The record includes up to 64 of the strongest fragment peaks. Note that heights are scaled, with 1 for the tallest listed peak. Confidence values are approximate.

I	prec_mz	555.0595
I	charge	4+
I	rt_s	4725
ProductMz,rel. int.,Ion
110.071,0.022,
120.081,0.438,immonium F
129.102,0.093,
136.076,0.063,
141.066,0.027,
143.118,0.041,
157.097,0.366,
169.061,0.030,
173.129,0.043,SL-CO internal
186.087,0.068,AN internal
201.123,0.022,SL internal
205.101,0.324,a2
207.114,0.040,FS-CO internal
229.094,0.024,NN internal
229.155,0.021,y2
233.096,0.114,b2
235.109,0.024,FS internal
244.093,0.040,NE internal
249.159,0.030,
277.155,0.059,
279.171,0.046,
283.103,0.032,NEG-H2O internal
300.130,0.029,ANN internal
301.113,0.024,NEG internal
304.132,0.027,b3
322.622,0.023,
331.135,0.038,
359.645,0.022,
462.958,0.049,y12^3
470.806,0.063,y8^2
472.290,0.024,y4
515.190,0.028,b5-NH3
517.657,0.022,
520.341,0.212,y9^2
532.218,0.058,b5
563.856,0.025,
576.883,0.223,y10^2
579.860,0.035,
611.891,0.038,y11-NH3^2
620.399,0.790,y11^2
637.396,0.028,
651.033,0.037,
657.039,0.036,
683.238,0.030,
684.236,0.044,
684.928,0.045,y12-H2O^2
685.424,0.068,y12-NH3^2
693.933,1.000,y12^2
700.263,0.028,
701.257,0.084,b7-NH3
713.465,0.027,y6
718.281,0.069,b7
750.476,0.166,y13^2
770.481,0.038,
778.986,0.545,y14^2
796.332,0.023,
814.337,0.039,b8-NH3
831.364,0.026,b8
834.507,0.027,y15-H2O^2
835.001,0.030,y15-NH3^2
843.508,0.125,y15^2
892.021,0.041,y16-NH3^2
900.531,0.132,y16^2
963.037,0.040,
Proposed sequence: TMANNEGLFSLVARKLSRPL [99%]
Formula: C97H165N29O28S; Calculated mass: 2216.2100 Da; Intensity explained: 81%; Protein: Nicotinamide N-methyltransferase (NNMT, P40261); Residues: 245-264; Taxon: Homo sapiens; Measured neutral mass: 2216.209 Da

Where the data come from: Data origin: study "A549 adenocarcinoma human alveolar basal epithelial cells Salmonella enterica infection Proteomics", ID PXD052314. The study covers Escherichia coli and Homo sapiens. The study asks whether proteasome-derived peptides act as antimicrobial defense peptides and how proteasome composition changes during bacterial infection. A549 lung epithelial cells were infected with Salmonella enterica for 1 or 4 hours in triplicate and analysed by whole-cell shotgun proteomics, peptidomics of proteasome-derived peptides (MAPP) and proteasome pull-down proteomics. Recorded for this sample: strain: A549; material: cells. The workflow contained no protease digestion step. The measurements used Orbitrap Exploris 480 as the mass spectrometer and HCD for fragmentation.